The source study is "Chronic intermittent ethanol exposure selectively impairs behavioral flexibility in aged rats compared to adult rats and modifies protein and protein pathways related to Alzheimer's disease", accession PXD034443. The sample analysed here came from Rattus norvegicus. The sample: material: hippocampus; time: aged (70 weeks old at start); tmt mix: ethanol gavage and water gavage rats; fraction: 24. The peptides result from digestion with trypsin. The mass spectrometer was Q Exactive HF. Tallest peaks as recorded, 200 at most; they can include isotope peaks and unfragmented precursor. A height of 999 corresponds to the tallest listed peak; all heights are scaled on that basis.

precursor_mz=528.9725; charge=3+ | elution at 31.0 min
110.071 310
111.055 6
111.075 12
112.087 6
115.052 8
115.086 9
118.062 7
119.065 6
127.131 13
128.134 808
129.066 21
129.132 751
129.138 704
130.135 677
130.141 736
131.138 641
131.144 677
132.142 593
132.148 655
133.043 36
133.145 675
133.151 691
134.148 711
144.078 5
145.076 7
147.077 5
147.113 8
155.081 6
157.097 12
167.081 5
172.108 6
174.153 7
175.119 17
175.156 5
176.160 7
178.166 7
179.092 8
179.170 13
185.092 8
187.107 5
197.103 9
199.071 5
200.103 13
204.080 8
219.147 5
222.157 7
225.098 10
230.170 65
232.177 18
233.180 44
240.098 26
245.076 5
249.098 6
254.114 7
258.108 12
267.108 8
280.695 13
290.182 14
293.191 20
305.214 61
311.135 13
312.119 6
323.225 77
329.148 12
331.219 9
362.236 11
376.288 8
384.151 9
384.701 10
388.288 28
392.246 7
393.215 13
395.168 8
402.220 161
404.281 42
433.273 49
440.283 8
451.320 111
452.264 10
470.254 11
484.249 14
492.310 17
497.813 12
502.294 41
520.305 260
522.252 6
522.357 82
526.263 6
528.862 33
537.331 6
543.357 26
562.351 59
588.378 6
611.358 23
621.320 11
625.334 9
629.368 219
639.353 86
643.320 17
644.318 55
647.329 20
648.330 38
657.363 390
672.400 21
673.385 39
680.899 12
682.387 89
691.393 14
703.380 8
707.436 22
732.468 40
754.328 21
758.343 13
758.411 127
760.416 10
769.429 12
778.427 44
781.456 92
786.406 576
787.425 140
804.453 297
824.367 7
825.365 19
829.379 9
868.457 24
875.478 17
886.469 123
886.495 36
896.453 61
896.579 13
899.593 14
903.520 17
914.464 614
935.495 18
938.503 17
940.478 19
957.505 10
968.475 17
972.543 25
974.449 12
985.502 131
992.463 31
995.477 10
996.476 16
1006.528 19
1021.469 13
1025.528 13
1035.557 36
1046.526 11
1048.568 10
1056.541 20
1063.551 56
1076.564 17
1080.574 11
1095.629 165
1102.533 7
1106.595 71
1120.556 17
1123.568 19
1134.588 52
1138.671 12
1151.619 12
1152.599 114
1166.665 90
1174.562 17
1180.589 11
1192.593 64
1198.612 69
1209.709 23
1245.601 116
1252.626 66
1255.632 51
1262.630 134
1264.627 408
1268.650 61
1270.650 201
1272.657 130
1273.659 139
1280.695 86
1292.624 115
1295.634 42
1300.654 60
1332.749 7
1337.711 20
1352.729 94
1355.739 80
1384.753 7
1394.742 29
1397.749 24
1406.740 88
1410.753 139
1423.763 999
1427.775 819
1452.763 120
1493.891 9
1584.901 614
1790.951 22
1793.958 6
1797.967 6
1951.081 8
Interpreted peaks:
Imm-R-NH3: 112.09
reporter ion: 127.13
reporter ion: 128.13
reporter ion: 129.13
reporter ion: 129.14
reporter ion: 130.14
reporter ion: 130.14
reporter ion: 131.14
reporter ion: 131.14
reporter ion: 132.14
reporter ion: 132.15
Imm-C(cam): 133.04
reporter ion: 133.15
reporter ion: 133.15
reporter ion: 134.15
b2++: 280.70
intact tag: 305.21
a1: 376.29
b1: 404.28
y1: 451.32
b5++: 452.26
y2: 522.36
b2-NH3: 543.36
b3-NH3: 672.40
y3: 682.39
y4: 781.46
b4-NH3: 787.43
b4: 804.45
b5-NH3: 886.50
b5: 903.52
y6: 1025.53
a6: 1035.56
b6-NH3: 1046.53
b6: 1063.55
a7: 1106.60
b7: 1134.59
p: 1584.90
First choice: [+304.2071]-VREDVC[+57.0215]AK[+304.2071], probability 0.90
Mods: a TMTpro tag on the N-terminus, carbamidomethylation on C6 and a TMTpro tag on K8 | Calculated monoisotopic mass: 1583.8951 Da | Explained intensity: 52% | Bond coverage: 6 of 7 | Precursor neutral mass: 1583.896 Da | Stretches of unproven order: E3-D4